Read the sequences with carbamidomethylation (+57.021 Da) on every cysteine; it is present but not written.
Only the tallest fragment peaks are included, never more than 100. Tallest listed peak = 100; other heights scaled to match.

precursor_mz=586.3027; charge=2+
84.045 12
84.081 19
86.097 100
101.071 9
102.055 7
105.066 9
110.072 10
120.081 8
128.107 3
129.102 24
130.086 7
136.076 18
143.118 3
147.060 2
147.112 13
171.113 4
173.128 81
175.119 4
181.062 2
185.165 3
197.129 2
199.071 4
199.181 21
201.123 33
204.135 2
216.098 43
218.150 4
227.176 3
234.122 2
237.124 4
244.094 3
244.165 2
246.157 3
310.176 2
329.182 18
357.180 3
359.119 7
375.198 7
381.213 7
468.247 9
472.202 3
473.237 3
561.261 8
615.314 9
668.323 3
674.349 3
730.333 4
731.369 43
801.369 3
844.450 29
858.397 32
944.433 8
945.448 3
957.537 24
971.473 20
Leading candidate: TVIGADFSYAK - 0.99
PTMs: none
Calculated mass: 1170.5921 Da
Error: -1.1 ppm
Matched intensity: 56%
Cleavages seen: 9 of 10
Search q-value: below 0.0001
Source protein: Gfo/Idh/MocA family oxidoreductase (IGS65_001655, A0AAX1K433)
Protein positions: 139-149
Organism: Streptococcus mutans
Peaks accounted for: 147.112 (y1); 218.150 (y2); 381.213 (y3); 468.247 (y4); 615.314 (y5); 730.333 (y6); 801.369 (y7); 858.397 (y8); 971.473 (y9); 201.123 (b2); 129.102 (y1-H2O); 130.086 (y1-NH3); 173.128 (a2); 143.118 (int(IG-CO)); 171.113 (int(IG)); 244.094 (int(GAD)); 84.081 (immonium K-NH3); 86.097 (immonium L/I); 120.081 (immonium F); 136.076 (immonium Y)
Looks chimeric with: SQLLGLADEAR [z=2] - 175.119 (y1); 216.098 (b2); 246.157 (y2); 329.182 (b3); 375.198 (y3); 561.261 (y5); 674.349 (y6); 731.369 (y7); 844.450 (y8); 957.537 (y9)

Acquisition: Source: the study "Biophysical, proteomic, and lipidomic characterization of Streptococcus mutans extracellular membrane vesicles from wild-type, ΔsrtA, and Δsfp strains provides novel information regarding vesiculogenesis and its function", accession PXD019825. The sample was obtained from Streptococcus mutans serotype C. Cleavage enzyme: trypsin. Acquired on Q Exactive HF.